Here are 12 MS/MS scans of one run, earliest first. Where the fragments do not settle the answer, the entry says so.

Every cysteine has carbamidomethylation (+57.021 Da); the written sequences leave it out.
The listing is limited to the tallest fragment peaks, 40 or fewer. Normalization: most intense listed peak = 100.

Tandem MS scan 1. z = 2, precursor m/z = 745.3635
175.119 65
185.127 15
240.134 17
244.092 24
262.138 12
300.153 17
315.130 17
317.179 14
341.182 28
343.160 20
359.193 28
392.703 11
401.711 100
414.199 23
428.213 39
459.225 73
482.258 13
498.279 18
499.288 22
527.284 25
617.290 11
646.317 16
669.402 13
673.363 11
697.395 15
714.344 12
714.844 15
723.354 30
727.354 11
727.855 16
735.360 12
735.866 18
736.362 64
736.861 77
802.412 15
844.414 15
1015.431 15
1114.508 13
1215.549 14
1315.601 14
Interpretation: no confident match

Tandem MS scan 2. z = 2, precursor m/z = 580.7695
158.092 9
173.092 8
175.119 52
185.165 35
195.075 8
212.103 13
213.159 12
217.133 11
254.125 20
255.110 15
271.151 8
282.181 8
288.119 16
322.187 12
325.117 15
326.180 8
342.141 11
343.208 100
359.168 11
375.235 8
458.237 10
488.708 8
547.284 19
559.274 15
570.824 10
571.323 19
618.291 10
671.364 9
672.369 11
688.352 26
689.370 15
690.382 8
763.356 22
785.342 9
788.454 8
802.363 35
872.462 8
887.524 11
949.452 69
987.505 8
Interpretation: NPFNETDPAR (prob. 99%)
Peak assignments: 158.092 is y1-NH3; 175.119 is y1; 195.075 is b2-NH3; 212.103 is b2; 326.180 is y3-NH3; 342.141 is b3-NH3; 343.208 is y3; 359.168 is b3; 458.237 is y4; 559.274 is y5; 785.342 is y7-NH3; 802.363 is y7; 949.452 is y8

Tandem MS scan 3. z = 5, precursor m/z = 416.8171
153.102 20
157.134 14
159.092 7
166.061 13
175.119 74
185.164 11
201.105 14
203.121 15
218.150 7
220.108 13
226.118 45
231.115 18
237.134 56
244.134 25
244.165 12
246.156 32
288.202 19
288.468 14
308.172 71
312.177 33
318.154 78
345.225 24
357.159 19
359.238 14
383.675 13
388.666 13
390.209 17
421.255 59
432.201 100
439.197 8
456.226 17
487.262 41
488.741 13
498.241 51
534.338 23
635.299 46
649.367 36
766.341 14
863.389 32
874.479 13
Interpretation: VHALIDPQMVIPMHGEHR (prob. 99%)
Peak assignments: 175.119 is y1; 203.121 is internal-MV-CO; 226.118 is internal-PQ; 231.115 is internal-MV; 237.134 is b2; 288.468 is y7+++; 308.172 is b3; 312.177 is y2; 318.154 is y5++; 357.159 is internal-PQM; 383.675 is y6++; 421.255 is b4; 432.201 is y7++; 456.226 is internal-PQMV; 488.741 is y8++; 498.241 is y4; 534.338 is b5; 635.299 is y5; 649.367 is b6; 766.341 is y6; 863.389 is y7; 874.479 is b8

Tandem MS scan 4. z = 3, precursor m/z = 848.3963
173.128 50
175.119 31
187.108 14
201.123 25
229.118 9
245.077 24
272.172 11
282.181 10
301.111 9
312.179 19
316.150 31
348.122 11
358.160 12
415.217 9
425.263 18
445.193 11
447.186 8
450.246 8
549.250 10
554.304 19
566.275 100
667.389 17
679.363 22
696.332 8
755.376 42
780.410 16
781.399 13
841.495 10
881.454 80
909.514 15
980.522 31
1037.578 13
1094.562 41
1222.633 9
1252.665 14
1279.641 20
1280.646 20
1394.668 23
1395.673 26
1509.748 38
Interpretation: SLDELEM(ox)AEPCSQQELLEIHR (prob. 99%)
Peak assignments: 173.128 is a2; 175.119 is y1; 201.123 is b2; 229.118 is internal-LD; 245.077 is internal-DE; 312.179 is y2; 316.150 is b3; 348.122 is internal-EM(ox)A; 358.160 is internal-LDE; 425.263 is y3; 445.193 is b4; 554.304 is y4; 667.389 is y5; 755.376 is y12++; 909.514 is y7; 1037.578 is y8; 1252.665 is y10; 1395.673 is y11-NH3; 1509.748 is y12
Apparently also in the isolation window: VSIDGQNVTTLPMYR, charge 2, m/z 847.43; its peaks: 187.108 is b2; 415.217 is b4; 566.275 is y4; 679.363 is y5; 780.410 is y6; 881.454 is y7; 980.522 is y8; 1094.562 is y9; 1222.633 is y10; 1279.641 is y11; 1394.668 is y12

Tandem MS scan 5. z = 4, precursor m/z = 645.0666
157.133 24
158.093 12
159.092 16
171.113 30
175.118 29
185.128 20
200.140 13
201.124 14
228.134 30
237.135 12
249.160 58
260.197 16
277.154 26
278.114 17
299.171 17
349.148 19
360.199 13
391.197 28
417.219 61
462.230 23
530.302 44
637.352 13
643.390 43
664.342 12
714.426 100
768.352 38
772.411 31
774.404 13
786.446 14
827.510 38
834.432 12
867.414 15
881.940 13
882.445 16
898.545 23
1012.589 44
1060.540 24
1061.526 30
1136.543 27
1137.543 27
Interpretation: HVDSTLDVYMVKEPEWTDALTK (prob. 90%)
Peak assignments: 159.092 is imm W; 237.135 is b2; 768.352 is b7; 774.404 is y13++; 834.432 is y7; 867.414 is b8; 1060.540 is y9; 1061.526 is y18-NH3++

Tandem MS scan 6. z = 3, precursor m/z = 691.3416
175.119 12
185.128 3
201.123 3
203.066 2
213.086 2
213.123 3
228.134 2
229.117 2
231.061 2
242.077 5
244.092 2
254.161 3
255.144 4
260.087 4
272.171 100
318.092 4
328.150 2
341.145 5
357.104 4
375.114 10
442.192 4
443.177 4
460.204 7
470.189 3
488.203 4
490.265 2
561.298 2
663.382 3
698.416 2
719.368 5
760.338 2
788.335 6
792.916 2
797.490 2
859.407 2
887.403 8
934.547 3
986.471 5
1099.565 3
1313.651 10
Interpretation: GSDDLPDQFYHVVLVDPR (prob. 90%)
Peak assignments: 175.119 is y1; 201.123 is internal-DL-CO; 203.066 is internal-SD; 213.086 is internal-PD; 229.117 is internal-DL; 231.061 is internal-DD; 242.077 is b3-H2O; 244.092 is internal-DQ; 254.161 is y2-H2O; 255.144 is y2-NH3; 260.087 is b3; 272.171 is y2; 318.092 is internal-SDD; 341.145 is internal-PDQ; 357.104 is b4-H2O; 375.114 is b4; 460.204 is a5; 470.189 is b5-H2O; 488.203 is b5; 698.416 is y6; 788.335 is internal-PDQFYH; 792.916 is y13++; 797.490 is y7; 934.547 is y8

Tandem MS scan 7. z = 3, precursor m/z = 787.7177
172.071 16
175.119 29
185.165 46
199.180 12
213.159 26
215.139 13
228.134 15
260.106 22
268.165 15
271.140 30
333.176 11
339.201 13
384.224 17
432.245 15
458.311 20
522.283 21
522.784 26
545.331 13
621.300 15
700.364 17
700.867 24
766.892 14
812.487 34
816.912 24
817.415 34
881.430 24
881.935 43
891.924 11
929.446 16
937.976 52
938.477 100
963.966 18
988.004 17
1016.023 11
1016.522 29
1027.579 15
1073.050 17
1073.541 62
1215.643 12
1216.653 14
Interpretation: MQTIDFSNAYYNTPAVIVADK (prob. 90%)
Peak assignments: 260.106 is b2; 333.176 is y3; 432.245 is y4; 545.331 is y5; 812.487 is y8; 1027.579 is y10

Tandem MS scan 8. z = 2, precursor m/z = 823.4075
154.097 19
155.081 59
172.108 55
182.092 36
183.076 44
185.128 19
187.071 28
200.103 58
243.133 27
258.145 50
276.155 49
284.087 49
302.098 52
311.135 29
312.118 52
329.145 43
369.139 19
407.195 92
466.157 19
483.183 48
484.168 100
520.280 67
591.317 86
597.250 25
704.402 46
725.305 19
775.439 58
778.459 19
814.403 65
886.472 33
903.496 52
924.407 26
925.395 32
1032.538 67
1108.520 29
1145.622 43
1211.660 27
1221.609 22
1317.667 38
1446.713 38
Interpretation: QAEGDLEQALALMEK (prob. 99%)
Peak assignments: 172.108 is a2; 182.092 is b2-H2O; 183.076 is b2-NH3; 185.128 is internal-AL; 187.071 is internal-EG; 200.103 is b2; 243.133 is internal-LE; 258.145 is y2-H2O; 276.155 is y2; 284.087 is internal-EGD-H2O; 302.098 is internal-EGD; 311.135 is b3-H2O; 312.118 is b3-NH3; 329.145 is b3; 369.139 is b4-NH3; 407.195 is y3; 483.183 is b5-H2O; 484.168 is b5-NH3; 520.280 is y4; 591.317 is y5; 597.250 is b6-NH3; 704.402 is y6; 725.305 is b7-H2O; 775.439 is y7; 814.403 is precursor-H2O++; 886.472 is y8-NH3; 903.496 is y8; 924.407 is b9-H2O; 925.395 is b9-NH3; 1032.538 is y9; 1108.520 is b11-H2O; 1145.622 is y10; 1221.609 is b12-H2O; 1317.667 is y12; 1446.713 is y13

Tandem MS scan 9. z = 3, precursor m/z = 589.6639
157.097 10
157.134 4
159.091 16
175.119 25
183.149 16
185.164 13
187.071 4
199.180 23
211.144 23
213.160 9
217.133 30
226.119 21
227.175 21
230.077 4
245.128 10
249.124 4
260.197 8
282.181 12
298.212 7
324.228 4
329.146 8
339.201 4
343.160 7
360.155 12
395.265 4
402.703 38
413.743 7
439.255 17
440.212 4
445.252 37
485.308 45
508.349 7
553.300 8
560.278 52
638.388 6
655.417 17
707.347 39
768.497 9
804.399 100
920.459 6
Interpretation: LLAPLIDGGLPFDAQAR (prob. 99%)
Peak assignments: 175.119 is y1; 183.149 is internal-PL-CO; 187.071 is internal-DA; 199.180 is a2; 211.144 is internal-PL; 217.133 is internal-PF-CO; 227.175 is b2; 230.077 is internal-DGG; 245.128 is internal-PF; 282.181 is internal-LAP; 298.212 is b3; 324.228 is internal-PLI; 343.160 is internal-IDGG; 360.155 is internal-PFD; 395.265 is b4; 402.703 is y7++; 439.255 is internal-PLID; 445.252 is y4; 508.349 is b5; 553.300 is internal-PLIDGG; 560.278 is y5; 707.347 is y6; 804.399 is y7

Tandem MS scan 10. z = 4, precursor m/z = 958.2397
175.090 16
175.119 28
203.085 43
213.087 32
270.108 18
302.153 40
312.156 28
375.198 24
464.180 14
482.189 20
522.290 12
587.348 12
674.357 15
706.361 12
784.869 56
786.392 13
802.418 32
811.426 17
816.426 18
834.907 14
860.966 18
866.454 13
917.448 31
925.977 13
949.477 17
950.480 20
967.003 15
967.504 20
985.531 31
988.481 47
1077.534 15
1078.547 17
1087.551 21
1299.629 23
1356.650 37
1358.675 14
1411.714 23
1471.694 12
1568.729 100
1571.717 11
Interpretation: MAVVSNGGLRPSQNPLVETVIVPDGPDVADQWIAER (prob. 90%)
Peak assignments: 175.090 is a2; 175.119 is y1; 203.085 is b2; 213.087 is internal-PD; 270.108 is internal-PDG; 302.153 is b3; 312.156 is internal-VPD; 375.198 is y3; 482.189 is internal-PDGPD; 674.357 is y5; 706.361 is b14++; 784.869 is y14++; 802.418 is y6; 811.426 is b16++; 860.966 is b17++; 917.448 is y7; 967.003 is b19-H2O++; 967.504 is b10-H2O; 985.531 is b10; 988.481 is y8; 1087.551 is y9; 1299.629 is y11; 1356.650 is y12; 1411.714 is b14; 1471.694 is y13; 1568.729 is y14

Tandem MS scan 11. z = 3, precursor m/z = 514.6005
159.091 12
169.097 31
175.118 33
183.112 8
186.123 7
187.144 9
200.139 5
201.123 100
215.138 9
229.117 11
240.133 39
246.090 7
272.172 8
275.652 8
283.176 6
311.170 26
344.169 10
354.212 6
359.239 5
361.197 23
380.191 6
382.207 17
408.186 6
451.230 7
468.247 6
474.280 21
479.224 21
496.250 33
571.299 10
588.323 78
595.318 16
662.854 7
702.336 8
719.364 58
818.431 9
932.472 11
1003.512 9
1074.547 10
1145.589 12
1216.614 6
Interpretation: DLPAAAANVMNLWR (prob. 99%)
Peak assignments: 159.091 is imm W; 169.097 is internal-PA; 175.118 is y1; 201.123 is a2; 229.117 is b2; 240.133 is internal-PAA; 246.090 is internal-MN; 311.170 is internal-PAAA; 344.169 is y2-NH3; 361.197 is y2; 382.207 is internal-PAAAA; 468.247 is b5; 474.280 is y3; 496.250 is internal-PAAAAN; 571.299 is y4-NH3; 588.323 is y4; 702.336 is y5-NH3; 719.364 is y5; 818.431 is y6; 932.472 is y7; 1003.512 is y8; 1074.547 is y9; 1145.589 is y10; 1216.614 is y11

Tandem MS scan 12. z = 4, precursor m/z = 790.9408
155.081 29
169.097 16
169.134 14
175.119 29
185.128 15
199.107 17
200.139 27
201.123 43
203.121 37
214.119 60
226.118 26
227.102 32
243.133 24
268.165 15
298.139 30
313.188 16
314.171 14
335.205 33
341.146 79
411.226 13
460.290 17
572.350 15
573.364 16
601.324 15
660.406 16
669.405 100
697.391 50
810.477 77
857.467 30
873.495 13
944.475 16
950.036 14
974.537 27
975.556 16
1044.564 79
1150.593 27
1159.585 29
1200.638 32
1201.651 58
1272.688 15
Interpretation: ISAKPAEIPQDIALELAKLDPGETSLALTR (prob. 90%)
Peak assignments: 175.119 is y1; 201.123 is b2; 298.139 is internal-PAE; 314.171 is internal-AEI; 341.146 is internal-PQD; 411.226 is internal-PAEI; 460.290 is y4; 573.364 is y5; 660.406 is y6; 697.391 is b7; 810.477 is b8; 857.467 is y16++; 1044.564 is y10; 1150.593 is b11; 1159.585 is y11; 1200.638 is b23++; 1272.688 is y12

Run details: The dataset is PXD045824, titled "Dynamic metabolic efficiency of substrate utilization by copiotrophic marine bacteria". The study covers Alteromonas macleodii and Ruegeria pomeroyi DSS-3. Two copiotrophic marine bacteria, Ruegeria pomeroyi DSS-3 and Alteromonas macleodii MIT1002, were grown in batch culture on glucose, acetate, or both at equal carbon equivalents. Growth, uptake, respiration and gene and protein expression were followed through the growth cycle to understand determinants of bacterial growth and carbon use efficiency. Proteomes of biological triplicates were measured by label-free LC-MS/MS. Conditions of this sample: strain: DSS-3; material: cells; medium: acetate. Cleavage enzyme: trypsin. Instrument used: Orbitrap Fusion.